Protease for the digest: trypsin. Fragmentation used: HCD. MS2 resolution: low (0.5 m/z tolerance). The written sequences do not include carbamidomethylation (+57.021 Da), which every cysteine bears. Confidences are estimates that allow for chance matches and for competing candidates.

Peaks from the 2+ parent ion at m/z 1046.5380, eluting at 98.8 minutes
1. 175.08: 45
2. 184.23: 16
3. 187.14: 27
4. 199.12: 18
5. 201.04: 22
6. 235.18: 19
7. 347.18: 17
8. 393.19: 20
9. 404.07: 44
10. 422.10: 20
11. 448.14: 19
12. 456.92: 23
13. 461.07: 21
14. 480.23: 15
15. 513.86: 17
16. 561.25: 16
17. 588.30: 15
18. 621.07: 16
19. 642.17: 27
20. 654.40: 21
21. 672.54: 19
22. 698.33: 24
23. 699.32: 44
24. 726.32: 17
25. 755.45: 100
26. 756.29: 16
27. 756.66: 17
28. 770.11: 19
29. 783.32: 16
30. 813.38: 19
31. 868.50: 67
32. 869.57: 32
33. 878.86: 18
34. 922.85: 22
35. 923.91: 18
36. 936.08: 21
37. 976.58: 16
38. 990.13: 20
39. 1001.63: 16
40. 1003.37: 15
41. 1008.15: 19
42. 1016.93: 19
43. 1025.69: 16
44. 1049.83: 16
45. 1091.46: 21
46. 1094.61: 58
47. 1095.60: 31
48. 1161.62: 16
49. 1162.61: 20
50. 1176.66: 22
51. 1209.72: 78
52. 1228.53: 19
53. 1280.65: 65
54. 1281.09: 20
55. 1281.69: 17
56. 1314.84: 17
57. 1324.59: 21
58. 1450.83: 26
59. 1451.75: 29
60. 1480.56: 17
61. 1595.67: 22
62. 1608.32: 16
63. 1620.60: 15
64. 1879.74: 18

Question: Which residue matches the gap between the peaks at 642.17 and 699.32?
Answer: The observed gap, 57.15, agrees with the residue mass of glycine (G), 57.02.

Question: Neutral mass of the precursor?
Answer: A neutral mass of 2091.061 Da follows from (m/z − 1.00728) × 2.

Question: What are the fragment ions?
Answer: y1 (175.08), y3 (448.14), y4 (561.25), b6 (642.17), y5 (698.33), b7 (699.32), y6 (755.45), y6 isotope (756.29), y7 (868.50), y7 isotope (869.57), y9 (1094.61), y9 isotope (1095.60), y10 (1209.72), y11 (1280.65), y13 (1450.83), y13 isotope (1451.75)

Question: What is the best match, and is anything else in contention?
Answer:
* (pyro)-QLACGEGLADLIIGHLCIR (prob. 99%)

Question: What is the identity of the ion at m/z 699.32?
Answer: That's b7 at m/z 699.32, in other words the first 7 residues (QLACGEG), charge 1+.

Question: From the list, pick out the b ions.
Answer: b6 and b7.